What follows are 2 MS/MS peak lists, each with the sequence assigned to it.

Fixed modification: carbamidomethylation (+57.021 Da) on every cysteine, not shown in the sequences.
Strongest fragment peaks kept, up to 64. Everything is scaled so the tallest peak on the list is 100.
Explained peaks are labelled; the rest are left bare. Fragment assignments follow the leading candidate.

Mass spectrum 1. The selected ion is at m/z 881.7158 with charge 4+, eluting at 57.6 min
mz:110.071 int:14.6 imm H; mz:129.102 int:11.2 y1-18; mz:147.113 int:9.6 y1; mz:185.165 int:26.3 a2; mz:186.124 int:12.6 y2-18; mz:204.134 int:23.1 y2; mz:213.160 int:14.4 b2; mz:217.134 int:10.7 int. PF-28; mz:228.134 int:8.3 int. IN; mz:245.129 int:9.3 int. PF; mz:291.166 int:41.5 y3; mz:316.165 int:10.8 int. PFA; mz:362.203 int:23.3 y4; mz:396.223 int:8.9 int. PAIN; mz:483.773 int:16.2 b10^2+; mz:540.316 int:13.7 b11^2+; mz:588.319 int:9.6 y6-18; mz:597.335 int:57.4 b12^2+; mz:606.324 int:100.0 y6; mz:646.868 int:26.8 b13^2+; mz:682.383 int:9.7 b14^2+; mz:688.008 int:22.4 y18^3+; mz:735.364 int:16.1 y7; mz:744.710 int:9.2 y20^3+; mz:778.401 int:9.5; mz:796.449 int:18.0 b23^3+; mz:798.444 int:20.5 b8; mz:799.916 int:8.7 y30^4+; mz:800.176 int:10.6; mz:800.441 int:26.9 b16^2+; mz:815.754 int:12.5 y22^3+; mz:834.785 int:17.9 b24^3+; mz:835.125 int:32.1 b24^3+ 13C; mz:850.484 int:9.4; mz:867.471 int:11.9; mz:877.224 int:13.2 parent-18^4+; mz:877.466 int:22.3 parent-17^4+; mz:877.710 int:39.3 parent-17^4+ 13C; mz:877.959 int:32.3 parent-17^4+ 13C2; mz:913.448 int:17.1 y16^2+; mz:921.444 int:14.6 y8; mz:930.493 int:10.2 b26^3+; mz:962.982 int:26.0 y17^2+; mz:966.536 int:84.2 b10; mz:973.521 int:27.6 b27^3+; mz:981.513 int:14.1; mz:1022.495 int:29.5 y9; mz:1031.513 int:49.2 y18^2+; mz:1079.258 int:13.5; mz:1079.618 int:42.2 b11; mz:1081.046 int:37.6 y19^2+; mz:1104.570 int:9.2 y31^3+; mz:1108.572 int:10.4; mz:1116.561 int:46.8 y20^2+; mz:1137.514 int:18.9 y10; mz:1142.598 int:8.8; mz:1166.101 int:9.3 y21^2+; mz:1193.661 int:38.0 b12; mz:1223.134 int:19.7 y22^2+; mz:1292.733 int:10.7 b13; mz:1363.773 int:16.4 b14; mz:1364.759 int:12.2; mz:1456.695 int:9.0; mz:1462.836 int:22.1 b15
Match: VLDAVRGSPAINVAVHVFRKAADDTWEPFASGK 0.99

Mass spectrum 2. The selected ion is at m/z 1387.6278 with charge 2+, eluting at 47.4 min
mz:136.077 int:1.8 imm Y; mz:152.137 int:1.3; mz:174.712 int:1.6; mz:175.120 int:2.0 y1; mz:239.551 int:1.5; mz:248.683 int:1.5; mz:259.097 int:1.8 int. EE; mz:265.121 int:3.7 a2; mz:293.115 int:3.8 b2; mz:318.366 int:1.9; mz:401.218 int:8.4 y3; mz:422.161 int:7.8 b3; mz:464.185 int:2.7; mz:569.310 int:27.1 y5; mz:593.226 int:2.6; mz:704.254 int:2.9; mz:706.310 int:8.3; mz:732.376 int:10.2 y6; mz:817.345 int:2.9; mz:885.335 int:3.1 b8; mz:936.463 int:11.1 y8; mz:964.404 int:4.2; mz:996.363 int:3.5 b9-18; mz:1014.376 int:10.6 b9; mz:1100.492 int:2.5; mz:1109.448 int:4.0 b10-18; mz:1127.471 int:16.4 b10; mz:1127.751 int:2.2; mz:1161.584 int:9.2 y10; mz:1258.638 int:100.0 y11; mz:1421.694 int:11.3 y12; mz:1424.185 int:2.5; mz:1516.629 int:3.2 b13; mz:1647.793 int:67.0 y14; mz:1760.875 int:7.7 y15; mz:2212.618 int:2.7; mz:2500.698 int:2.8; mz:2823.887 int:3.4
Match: YEEYGGGEELPEYPPQGFYPAPER 0.99

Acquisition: The sample under study is from Homo sapiens. Enzymatic digestion was performed using trypsin. Precursors were fragmented using HCD.